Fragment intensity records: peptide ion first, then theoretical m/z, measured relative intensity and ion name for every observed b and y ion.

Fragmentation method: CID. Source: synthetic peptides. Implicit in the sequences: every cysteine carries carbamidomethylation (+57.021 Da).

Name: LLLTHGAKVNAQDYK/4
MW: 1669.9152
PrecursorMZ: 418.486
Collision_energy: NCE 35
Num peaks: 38
147.11 1 y1
155.59 1 y2^2
213.11 1 y3^2
227.18 41 b2
277.13 1 y4^2
289.69 2 b5^2
310.18 100 y2
312.65 1 y5^2
318.20 1 b6^2
322.51 1 y8^3
340.26 2 b3
365.19 1 y10^3
369.67 1 y6^2
373.56 1 b11^3
410.88 18 y11^3
425.20 1 y3
441.31 1 b4
444.56 16 y12^3
454.59 1 b13^3
482.26 2 y13^3
519.95 90 y14^3
524.32 2 b10^2
547.29 10 y10^2
553.26 1 y4
559.84 8 b11^2
578.37 1 b5
615.81 10 y11^2
623.87 2 b12^2
624.30 2 y5
635.39 1 b6
666.34 4 y12^2
681.38 4 b13^2
706.42 1 b7
738.34 1 y6
779.42 1 y14^2
834.52 1 b8
837.41 1 y7
965.51 1 y8

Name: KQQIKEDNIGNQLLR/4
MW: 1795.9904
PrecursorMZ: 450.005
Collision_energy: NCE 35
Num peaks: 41
129.08 1 b2^2
175.12 13 y1
201.15 2 y3^2
209.47 1 b5^3
252.49 1 b6^3
257.16 1 b2
265.18 6 y4^2
288.20 59 y2
313.70 5 b5^2
322.20 17 y5^2
328.84 9 b8^3
350.71 21 y6^2
366.54 23 b9^3
378.22 2 b6^2
385.54 63 b10^3
401.29 55 y3
407.25 6 y7^2
423.56 26 b11^3
435.74 23 b7^2
464.27 3 y8^2
466.24 71 b12^3
471.60 3 y12^3
492.76 100 b8^2
498.30 30 b4
503.94 31 b13^3
514.29 2 y13^3
529.35 26 y4
549.30 74 b9^2
577.81 26 b10^2
586.31 5 y10^2
626.40 12 b5
634.83 26 b11^2
643.39 34 y5
650.35 1 y11^2
698.86 34 b12^2
700.41 19 y6
755.40 5 b13^2
755.44 5 b6
813.49 1 y7
870.47 1 b7
927.54 1 y8

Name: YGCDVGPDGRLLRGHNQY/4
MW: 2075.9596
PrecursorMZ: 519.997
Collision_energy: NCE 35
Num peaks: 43
182.08 12 y1
221.09 17 b2
281.12 1 y4^2
310.14 3 y2
334.18 1 y8^3
381.12 17 b3
386.22 1 y9^3
387.69 1 y6^2
405.22 100 y10^3
424.18 4 y3
444.23 2 y7^2
475.92 23 y12^3
487.24 3 b13^3
494.92 96 y13^3
496.15 33 b4
500.77 1 y8^2
506.25 8 b14^3
527.95 43 y14^3
539.22 1 b10^2
551.94 18 b15^3
561.24 4 y4
578.82 22 y9^2
595.22 18 b5
607.33 15 y10^2
618.26 3 y5
638.64 72 y17^3
652.24 14 b6
652.31 14 b12^2
664.84 4 y11^2
713.37 18 y12^2
730.36 2 b13^2
741.88 50 y13^2
758.87 7 b14^2
774.36 4 y6
791.42 16 y14^2
827.40 2 b15^2
848.93 18 y15^2
864.32 16 b8
884.42 5 b16^2
887.45 1 y7
957.46 1 y17^2
1000.53 1 y8
1077.44 1 b10

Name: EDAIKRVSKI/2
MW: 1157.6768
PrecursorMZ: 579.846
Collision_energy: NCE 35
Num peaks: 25
245.08 2 b2
260.20 3 y2
279.15 1 b5^2
316.11 7 b3
347.23 3 y3
357.20 2 b6^2
365.75 2 y6^2
406.73 1 b7^2
422.29 4 y7^2
429.20 2 b4
446.30 2 y4
450.25 9 b8^2
457.81 57 y8^2
514.30 100 b9^2
515.32 18 y9^2
557.29 6 b5
602.40 10 y5
713.39 4 b6
730.49 19 y6
812.46 5 b7
843.58 4 y7
899.49 4 b8
914.61 2 y8
1027.59 1 b9
1029.64 1 y9

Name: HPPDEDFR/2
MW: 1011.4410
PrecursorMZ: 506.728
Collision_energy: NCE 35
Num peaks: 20
175.12 1 y1
224.10 1 b4^2
235.12 11 b2
288.62 1 b5^2
322.19 66 y2
332.17 1 b3
341.15 1 y5^2
346.14 1 b6^2
389.67 2 y6^2
419.67 1 b7^2
437.21 2 y3
438.20 100 y7^2
447.20 2 b4
566.26 2 y4
576.24 1 b5
681.28 2 y5
691.27 40 b6
778.34 17 y6
838.34 1 b7
875.39 10 y7

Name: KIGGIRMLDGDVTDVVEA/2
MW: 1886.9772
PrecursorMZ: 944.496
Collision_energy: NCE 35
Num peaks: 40
299.21 1 b3
318.17 1 y3
356.23 1 b4
417.23 1 y4
469.31 1 b5
492.79 1 b9^2
532.26 1 y5
578.81 2 b11^2
625.41 2 b6
628.34 4 b12^2
633.31 1 y6
678.87 3 b13^2
710.34 1 y13^2
732.38 2 y7
736.38 40 b14^2
756.45 2 b7
785.92 69 b15^2
795.40 1 y15^2
835.45 100 b16^2
847.40 1 y8
869.54 6 b8
880.45 3 y17^2
899.97 90 b17^2
904.43 5 y9
984.57 36 b9
1019.45 1 y10
1041.59 1 b10
1132.54 1 y11
1156.61 12 b11
1255.68 8 b12
1263.58 1 y12
1356.73 3 b13
1419.68 1 y13
1471.76 6 b14
1532.76 1 y14
1570.83 3 b15
1589.78 1 y15
1646.81 3 y16
1669.89 1 b16
1759.89 1 y17

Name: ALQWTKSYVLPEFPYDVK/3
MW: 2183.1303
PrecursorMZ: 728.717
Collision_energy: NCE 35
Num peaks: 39
246.18 3 y2
311.17 1 y5^2
313.19 3 b3
361.21 2 y3
408.22 1 b7^2
449.22 1 y7^2
489.76 3 b8^2
497.75 100 y8^2
499.27 13 b4
524.27 3 y4
539.29 22 b9^2
554.29 26 y9^2
595.83 28 b10^2
600.31 11 b5
603.82 4 y10^2
621.32 13 y5
644.36 8 b11^2
685.36 10 y11^2
708.88 6 b12^2
768.39 20 y6
792.92 3 y13^2
815.44 3 b7
830.94 3 b14^2
843.44 7 y14^2
897.44 12 y7
912.47 5 b15^2
969.99 6 b16^2
978.50 12 b8
994.49 99 y8
1000.51 8 y16^2
1019.52 14 b17^2
1057.05 1 y17^2
1077.57 24 b9
1107.57 7 y9
1190.66 38 b10
1206.64 1 y10
1369.70 1 y11
1416.75 1 b12
1584.83 1 y13

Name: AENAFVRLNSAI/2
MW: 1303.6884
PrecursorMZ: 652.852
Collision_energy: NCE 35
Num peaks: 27
201.09 4 b2
203.14 4 y2
290.17 11 y3
315.13 10 b3
337.20 1 y6^2
386.17 24 b4
404.21 9 y4
451.25 1 b8^2
460.27 1 y8^2
508.27 8 b9^2
517.30 15 y5
533.24 23 b5
551.79 38 b10^2
552.81 22 y10^2
587.30 100 b11^2
617.33 5 y11^2
632.30 29 b6
673.40 75 y6
772.47 64 y7
788.40 36 b7
901.49 43 b8
919.54 66 y8
990.57 13 y9
1015.53 45 b9
1102.56 23 b10
1104.62 13 y10
1173.60 10 b11